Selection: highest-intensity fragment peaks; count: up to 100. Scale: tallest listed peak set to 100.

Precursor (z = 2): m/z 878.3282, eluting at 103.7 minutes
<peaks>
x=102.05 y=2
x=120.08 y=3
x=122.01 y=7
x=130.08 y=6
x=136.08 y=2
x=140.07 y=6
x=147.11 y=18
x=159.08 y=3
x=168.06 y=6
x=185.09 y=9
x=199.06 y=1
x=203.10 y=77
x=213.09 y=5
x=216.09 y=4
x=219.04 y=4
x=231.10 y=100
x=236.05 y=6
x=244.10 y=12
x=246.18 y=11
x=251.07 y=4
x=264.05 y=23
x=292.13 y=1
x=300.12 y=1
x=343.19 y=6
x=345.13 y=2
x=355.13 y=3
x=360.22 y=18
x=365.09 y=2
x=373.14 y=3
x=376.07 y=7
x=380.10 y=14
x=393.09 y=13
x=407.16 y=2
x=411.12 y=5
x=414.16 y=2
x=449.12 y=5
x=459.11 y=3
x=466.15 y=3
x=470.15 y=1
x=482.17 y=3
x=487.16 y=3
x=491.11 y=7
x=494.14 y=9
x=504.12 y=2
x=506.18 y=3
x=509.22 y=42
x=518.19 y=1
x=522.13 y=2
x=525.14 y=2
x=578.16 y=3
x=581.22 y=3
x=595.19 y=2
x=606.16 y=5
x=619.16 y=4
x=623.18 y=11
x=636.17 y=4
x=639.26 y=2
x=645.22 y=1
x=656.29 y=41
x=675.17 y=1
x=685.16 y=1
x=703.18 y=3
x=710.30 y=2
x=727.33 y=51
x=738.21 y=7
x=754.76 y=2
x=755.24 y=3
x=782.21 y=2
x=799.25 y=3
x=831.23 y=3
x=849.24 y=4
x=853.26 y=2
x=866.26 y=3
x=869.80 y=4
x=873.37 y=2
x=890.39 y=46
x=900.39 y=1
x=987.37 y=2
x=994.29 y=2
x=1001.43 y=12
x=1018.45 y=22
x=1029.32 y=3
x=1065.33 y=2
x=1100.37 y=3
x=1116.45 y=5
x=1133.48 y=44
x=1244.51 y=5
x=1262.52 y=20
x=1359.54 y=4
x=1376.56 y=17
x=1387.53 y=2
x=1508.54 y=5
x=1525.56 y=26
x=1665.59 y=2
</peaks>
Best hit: TEC(+45.99)NEDQYAFC(+45.99)NVK, confident, 99%
PTMs: methylthio (MMTS) blocking on C3 and methylthio (MMTS) blocking on C11
Share of listed intensity explained: 82%
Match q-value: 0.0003
Taxon: Heligmosomoides polygyrus
Precursor neutral mass: 1754.642 Da
Residues the ladder does not order: T1-E2, N12-V13
What each peak is: 231.10 [b2], 203.10 [a2], 727.33 [y6], 890.39 [y7], 1133.48 [y9], 509.22 [y4], 656.29 [y5], 1525.56 [y12], 264.05 [internal C(+45.99)N], 1018.45 [y8], 1262.52 [y10], 360.22 [y3], 147.11 [y1], 1376.56 [y11], 380.10 [b3], 393.09 [internal EC(+45.99)N], 1001.43 [y8-NH3], 244.10 [internal NE], 623.18 [b5], 494.14 [b4], 738.21 [b6], 130.08 [y1-NH3], 236.05 [internal C(+45.99)N-CO], 343.19 [y3-NH3], 606.16 [b5-NH3], 1116.45 [y9-NH3], 1508.54 [y12-NH3], 411.12 [internal FC(+45.99)N], 1244.51 [y10-H2O], 849.24 [b7-NH3], 1359.54 [y11-NH3], 866.26 [b7], 120.08 [immonium F], 1029.32 [b8], 373.14 [internal EDQ], 355.13 [internal EDQ-H2O], 1100.37 [b9], 595.19 [a5], 102.05 [immonium E], 639.26 [y5-NH3], 407.16 [internal DQY], 873.37 [y7-NH3], 754.76 [y12-NH3++], 522.13 [internal EC(+45.99)NE], 710.30 [y6-NH3], 136.08 [immonium Y], 292.13 [internal QY]

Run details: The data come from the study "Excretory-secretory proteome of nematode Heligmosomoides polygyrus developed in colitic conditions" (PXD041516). Origin (species): Heligmosomoides polygyrus bakeri. Experimental condition: material: excretory-secretory products; time: L4 stage (6 days post infection). Digestion: trypsin. Acquired on LTQ Orbitrap Elite.